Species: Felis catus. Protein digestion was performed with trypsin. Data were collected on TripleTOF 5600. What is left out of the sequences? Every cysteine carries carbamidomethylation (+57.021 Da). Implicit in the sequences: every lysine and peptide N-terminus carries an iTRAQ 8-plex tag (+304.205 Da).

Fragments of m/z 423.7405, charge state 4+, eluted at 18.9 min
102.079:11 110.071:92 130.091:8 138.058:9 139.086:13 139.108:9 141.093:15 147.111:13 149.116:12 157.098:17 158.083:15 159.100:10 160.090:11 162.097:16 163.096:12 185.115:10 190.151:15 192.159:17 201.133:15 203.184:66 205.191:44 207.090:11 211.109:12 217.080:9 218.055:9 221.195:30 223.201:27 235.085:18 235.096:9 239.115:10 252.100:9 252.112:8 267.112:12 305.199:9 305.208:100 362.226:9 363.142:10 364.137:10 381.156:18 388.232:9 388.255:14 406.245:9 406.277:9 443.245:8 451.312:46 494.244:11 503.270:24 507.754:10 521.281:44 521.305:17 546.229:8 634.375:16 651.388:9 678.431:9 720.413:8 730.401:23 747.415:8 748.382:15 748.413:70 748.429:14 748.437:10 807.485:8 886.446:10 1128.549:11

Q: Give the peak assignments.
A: y1 +K (451.312), y3 +NL (678.431), y4 +E (807.485), b2 +TD (521.281), b3 +L (634.375), b4 +N (748.413), b5++ +H (443.245), b6++ +E (507.754), b7 +N (1128.549), b2-H2O (503.270), b4-H2O (730.401), a4 (720.413), immonium H (110.071)

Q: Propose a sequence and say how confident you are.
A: TDLNHENLK
Match confidence: confident
Lower-ranked matches: none

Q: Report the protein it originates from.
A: Creatine kinase M-type (CKB, A0ABI7XVN2), residues 154 to 162.